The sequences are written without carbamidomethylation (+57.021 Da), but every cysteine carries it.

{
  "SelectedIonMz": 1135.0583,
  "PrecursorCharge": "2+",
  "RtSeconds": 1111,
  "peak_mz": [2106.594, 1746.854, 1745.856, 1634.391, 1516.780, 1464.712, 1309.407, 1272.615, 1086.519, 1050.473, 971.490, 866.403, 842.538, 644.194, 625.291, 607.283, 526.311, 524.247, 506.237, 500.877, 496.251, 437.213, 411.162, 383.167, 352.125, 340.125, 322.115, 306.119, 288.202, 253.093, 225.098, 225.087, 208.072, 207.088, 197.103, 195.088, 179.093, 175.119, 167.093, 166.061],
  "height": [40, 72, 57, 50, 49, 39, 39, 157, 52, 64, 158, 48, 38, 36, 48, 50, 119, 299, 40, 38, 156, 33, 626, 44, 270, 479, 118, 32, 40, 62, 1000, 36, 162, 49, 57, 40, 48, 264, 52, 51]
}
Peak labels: 175.119 (y_1 +R), 288.202 (y_2 +L), 526.311 (y_4 +TH), 971.490 (y_9), 1086.519 (y_10 +D), 1272.615 (y_12 +SV), 1745.856 (y_17), 225.098 (b_2 +SH), 340.125 (b_3 +D), 411.162 (b_4 +A), 524.247 (b_5 +L), 625.291 (b_6 +T), 207.088 (b_2-18), 322.115 (b_3-18), 506.237 (b_5-18), 607.283 (b_6-18), 866.403 (b_9-18), 197.103 (a_2), 383.167 (a_4), 496.251 (a_5), 253.093 (int(HD)), 437.213 (int(HDAL)), 1746.854 (y_17 isotope)
Top candidate: SHDALTTSALSVDATSGETHLR - 99%
Modified residues: none; Elemental formula: C93H153N29O37; Precursor error: +1.7 ppm; Intensity explained: 79%; Bond coverage: 11 of 21; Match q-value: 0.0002; Species: Vibrio anguillarum; Precursor neutral mass: 2268.102 Da

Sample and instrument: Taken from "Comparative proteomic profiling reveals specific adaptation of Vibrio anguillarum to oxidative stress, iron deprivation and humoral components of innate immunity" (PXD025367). Species sampled: Vibrio anguillarum. The protease used was trypsin. Fragmentation: HCD; instrument: Q Exactive.